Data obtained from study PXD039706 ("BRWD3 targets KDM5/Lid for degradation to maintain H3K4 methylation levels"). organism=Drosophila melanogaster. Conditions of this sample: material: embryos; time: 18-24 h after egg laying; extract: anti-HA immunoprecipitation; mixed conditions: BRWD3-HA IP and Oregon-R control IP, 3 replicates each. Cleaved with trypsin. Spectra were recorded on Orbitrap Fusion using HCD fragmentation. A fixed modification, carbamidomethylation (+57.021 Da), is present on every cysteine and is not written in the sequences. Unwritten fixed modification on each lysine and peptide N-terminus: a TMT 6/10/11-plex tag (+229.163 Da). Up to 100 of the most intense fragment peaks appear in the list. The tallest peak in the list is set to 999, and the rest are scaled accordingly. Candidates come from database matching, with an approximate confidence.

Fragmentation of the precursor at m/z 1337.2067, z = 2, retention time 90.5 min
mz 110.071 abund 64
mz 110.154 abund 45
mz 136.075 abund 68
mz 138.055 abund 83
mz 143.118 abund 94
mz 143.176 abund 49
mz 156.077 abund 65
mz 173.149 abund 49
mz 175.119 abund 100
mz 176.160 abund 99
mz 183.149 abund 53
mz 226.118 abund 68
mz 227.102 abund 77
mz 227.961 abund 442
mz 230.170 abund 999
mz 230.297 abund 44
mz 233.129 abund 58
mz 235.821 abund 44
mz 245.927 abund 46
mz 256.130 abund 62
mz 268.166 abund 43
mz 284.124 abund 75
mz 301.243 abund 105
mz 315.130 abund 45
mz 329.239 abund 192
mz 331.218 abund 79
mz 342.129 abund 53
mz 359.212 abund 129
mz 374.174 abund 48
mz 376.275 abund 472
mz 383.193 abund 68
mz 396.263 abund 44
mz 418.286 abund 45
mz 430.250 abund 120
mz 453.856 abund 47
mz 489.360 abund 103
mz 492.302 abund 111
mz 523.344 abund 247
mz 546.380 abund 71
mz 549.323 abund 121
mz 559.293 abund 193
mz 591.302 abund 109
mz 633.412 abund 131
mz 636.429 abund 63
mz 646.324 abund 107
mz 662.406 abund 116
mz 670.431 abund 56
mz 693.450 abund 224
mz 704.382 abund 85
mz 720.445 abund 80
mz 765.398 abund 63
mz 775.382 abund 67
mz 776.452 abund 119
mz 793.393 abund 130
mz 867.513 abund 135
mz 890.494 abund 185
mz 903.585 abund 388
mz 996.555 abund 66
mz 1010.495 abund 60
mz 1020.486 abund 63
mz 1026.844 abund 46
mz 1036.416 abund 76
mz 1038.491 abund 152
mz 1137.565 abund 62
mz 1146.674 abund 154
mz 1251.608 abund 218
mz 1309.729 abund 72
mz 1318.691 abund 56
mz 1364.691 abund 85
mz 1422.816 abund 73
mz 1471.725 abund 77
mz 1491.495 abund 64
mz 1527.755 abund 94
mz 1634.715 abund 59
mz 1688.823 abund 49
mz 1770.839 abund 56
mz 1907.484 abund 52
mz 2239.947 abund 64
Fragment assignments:
230.170,cleaved tag
376.275,y1
903.585,y6
523.344,y2
693.450,y4
1251.608,b10
559.293,b3
890.494,y15(2+)
1146.674,y9
1038.491,b8
793.393,b5
359.212,b1
430.250,b2
646.324,b4
1527.755,b12
1364.691,b11
331.218,a1
284.124,GEP internal
1422.816,y11
1309.729,y10
136.075,Y immonium
775.382,b5-H2O
636.429,y3
765.398,a5
1020.486,b8-H2O
1137.565,b9
1010.495,a8
1770.839,b15
268.166,PLG internal
Putative peptide: EAESFTGSVNLYGGEPLGIFK
How sure: 99%
Molecular formula: C117[13C]8H191N25[15N]2O37
Theoretical neutral mass: 2672.4103 Da
Precursor error: -4.3 ppm
Intensity explained: 54%
Bond coverage: 16 of 20
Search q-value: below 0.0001
Protein match: Small ribosomal subunit protein mS31 (mRpS31, Q95S88)
Residues: 217-237
Taxon: Drosophila melanogaster
Residues the ladder does not order: G7-S8, G13-E15, P16-L17